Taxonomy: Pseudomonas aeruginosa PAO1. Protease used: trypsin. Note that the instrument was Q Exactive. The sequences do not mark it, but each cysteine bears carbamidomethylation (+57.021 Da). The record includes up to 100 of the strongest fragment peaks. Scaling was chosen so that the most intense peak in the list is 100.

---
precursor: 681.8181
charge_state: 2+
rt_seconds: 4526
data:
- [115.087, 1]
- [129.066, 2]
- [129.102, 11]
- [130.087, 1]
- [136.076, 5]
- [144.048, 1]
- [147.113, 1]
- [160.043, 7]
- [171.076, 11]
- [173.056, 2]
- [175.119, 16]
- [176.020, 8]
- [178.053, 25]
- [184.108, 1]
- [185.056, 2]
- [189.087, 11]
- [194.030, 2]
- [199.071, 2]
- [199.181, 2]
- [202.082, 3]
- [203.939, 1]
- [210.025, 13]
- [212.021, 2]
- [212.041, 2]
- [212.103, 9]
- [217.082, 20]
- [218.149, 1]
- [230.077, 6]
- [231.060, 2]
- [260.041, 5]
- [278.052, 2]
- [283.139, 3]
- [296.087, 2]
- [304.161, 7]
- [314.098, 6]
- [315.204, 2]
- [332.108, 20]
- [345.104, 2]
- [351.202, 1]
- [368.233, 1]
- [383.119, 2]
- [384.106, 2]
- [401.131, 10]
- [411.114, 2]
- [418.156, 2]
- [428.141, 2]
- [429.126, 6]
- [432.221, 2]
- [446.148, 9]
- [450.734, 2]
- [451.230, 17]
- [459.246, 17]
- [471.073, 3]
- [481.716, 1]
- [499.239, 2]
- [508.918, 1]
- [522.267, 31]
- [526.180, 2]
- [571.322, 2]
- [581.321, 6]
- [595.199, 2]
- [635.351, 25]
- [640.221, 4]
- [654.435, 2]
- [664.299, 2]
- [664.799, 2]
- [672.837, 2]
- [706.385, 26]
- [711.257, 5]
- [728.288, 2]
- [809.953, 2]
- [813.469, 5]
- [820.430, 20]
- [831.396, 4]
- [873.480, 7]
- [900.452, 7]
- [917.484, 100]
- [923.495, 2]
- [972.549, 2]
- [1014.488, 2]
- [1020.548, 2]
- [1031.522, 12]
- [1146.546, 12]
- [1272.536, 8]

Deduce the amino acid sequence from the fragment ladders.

Neutral mass 1361.622 Da (precursor m/z 681.8181, 2+).

y ions, from the C-terminus, starting at water plus a proton (19.018):
y1 175.119: +156.101 = R
y2 304.161: +129.042 = E
y3 451.230: +147.069 = F
y4 522.267: +71.037 = A
y5 635.351: +113.084 = L/I
y6 706.385: +71.034 = A
y7 820.430: +114.045 = N
y8 917.484: +97.054 = P
y9 1031.522: +114.038 = N
y10 1146.546: +115.024 = D
Step from the final y ion to the whole peptide (MH+): 216.08 = tentatively D + T, or E + S, order unknown

From a start of one proton (1.007), the b ions read from the N-terminal end:
b2 217.082: +216.075 = tentatively D + T, or E + S, order unknown
b3 332.108: +115.026 = D
b4 446.148: +114.040 = N
b ion 728.288: +282.140 = residues not identified by this step

Sequence with mass gaps: (216.075 Da)DNPNALAFER. Each L may be isoleucine.

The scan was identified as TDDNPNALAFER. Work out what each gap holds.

216.075 = TD (calculated 216.075)
The whole peptide comes to 1361.621 Da, against 1361.622 measured.

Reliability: confident
Fragment matches:
y1: 175.119
internal-NP-CO: 184.108
a2: 189.087
b2-H2O: 199.071
internal-DN-CO: 202.082
internal-NP: 212.103
b2: 217.082
internal-DN: 230.077
internal-DD: 231.060
internal-PNA: 283.139
y2: 304.161
b3-H2O: 314.098
b3: 332.108
internal-DDN: 345.104
a4: 418.156
b4-H2O: 428.141
b4-NH3: 429.126
b4: 446.148
y8-NH3 2+: 450.734
y3: 451.230
y8 2+: 459.246
y4: 522.267
b5-NH3: 526.180
y5: 635.351
b6-NH3: 640.221
y6: 706.385
b7-NH3: 711.257
b7: 728.288
y7: 820.430
y8-NH3: 900.452
y8: 917.484
y9: 1031.522
y10: 1146.546